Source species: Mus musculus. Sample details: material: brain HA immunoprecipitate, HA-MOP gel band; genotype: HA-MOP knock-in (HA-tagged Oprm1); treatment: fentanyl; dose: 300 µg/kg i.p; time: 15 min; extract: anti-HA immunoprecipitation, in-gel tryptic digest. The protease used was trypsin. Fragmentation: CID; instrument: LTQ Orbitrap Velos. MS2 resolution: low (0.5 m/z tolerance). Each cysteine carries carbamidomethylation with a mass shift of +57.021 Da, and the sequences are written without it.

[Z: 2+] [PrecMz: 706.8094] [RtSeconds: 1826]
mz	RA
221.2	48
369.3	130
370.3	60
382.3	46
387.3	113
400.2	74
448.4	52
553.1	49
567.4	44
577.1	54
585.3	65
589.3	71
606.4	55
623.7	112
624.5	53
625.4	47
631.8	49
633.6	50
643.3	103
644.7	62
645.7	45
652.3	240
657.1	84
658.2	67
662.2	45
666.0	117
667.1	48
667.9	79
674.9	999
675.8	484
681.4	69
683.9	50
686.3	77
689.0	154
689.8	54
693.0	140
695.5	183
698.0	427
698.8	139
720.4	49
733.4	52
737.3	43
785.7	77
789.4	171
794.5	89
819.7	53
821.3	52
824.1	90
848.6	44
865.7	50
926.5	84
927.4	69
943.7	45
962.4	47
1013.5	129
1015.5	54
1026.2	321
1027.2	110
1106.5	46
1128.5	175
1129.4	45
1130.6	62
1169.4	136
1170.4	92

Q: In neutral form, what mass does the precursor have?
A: 1411.604 Da, the result of (m/z minus 1.00728) times 2.

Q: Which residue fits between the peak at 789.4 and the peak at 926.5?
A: Measured gap 137.1 versus residue mass 137.1: a match to histidine (H).

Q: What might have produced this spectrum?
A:
* M(ox)HDSHLSSDE(me)PK 0.90

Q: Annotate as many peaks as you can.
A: y3 (387.3) | y5 (589.3) | y7 (789.4) | y8 (926.5) | y9 (1013.5) | y10 (1128.5) | b3 (400.2) | b6 (737.3) | b7 (824.1) | b9 (1026.2) | b10 (1169.4) | b3-H2O (382.3) | b5-H2O (606.4) | y3-H2O or b6^2 (369.3) | precursor-H2O^2 (698.0) | b9 M+1 (1027.2) | y10 M+1 (1129.4) | b10 M+1 (1170.4)

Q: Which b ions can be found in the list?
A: b3, b6, b7, b9 and b10.

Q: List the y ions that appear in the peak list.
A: y3, y5, y7, y8, y9 and y10.

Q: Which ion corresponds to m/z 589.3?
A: m/z 589.3 is labelled y5, which refers to the last 5 residues (SDEPK), charge 1+.